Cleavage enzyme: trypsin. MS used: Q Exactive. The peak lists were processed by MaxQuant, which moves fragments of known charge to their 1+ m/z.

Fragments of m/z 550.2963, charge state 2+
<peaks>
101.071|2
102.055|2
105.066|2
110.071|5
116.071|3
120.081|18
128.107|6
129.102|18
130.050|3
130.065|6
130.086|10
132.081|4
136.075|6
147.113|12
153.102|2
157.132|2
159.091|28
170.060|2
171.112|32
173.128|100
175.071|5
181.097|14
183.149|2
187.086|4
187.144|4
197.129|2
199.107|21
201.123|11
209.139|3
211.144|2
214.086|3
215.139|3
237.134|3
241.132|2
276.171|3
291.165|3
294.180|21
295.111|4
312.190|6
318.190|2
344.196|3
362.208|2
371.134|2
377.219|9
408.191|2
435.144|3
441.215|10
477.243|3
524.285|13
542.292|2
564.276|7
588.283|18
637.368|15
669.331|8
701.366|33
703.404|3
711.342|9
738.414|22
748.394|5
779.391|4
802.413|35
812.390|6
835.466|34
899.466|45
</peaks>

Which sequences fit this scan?
1) SIPTLFM[Oxidation]FK | confident

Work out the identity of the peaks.
y1 +K	147.113
y2 +F	294.180
y3 +M[Oxidation]	441.215
y4 +F	588.283
y5 +L	701.366
y6 +T	802.413
y7 +P	899.466
b2 +SI	201.123
y1-H2O	129.102
y1-NH3	130.086
y2-H2O	276.171
y3-CH4SO	377.219
y4-CH4SO	524.285
y5-CH4SO	637.368
y6-CH4SO	738.414
y7-CH4SO	835.466
a2	173.128
internal PT-CO	171.112
internal PT-H2O	181.097
internal IP-CO	183.149
internal TL-CO	187.144
internal TL-H2O	197.129
internal PT	199.107
internal IP	211.144
internal TL	215.139
internal FM[Oxidation]	295.111
internal IPT	312.190
internal TLF-H2O	344.196
internal TLF	362.208
internal LFM[Oxidation]	408.191
imm. F	120.081

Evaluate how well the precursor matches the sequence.
Taking 550.2965 as the calculated m/z, the error equals -0.3 ppm.